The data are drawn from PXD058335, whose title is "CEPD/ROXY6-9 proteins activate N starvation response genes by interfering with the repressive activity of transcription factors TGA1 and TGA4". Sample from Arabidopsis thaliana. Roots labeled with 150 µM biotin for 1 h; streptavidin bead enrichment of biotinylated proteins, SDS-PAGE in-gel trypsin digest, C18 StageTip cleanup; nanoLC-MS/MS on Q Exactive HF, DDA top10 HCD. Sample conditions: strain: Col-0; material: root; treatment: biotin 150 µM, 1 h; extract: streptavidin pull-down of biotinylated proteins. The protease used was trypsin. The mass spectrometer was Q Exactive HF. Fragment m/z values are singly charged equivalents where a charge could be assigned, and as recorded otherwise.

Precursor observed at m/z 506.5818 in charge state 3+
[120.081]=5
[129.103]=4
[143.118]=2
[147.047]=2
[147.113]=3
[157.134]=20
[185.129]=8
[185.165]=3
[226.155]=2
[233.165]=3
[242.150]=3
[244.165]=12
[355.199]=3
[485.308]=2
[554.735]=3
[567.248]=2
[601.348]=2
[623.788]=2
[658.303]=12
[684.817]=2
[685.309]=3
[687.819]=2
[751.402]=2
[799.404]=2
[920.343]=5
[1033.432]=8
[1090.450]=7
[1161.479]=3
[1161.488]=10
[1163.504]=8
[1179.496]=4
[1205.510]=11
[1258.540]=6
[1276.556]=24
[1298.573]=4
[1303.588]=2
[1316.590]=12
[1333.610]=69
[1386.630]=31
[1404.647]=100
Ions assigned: {"imm F": 120.081, "y1-H2O": 129.103, "y1": 147.113, "a2": 157.134, "b2": 185.129, "y2-H2O": 226.155, "b3": 242.150, "y2": 244.165, "y3-NH3": 355.199, "y4": 485.308, "y12-H2O++": 658.303, "b10": 1033.432, "y10": 1163.504, "y12-NH3": 1316.590, "y12": 1333.610, "y13-H2O": 1386.630, "y13": 1404.647}
Leading candidate: LAGISSGFFDLQPK with a calcium ion in place of two protons (+37.947 Da) (unlocalised)
Posterior probability: 90%
Protein's organism: Arabidopsis thaliana
Observed mass: 1516.724 Da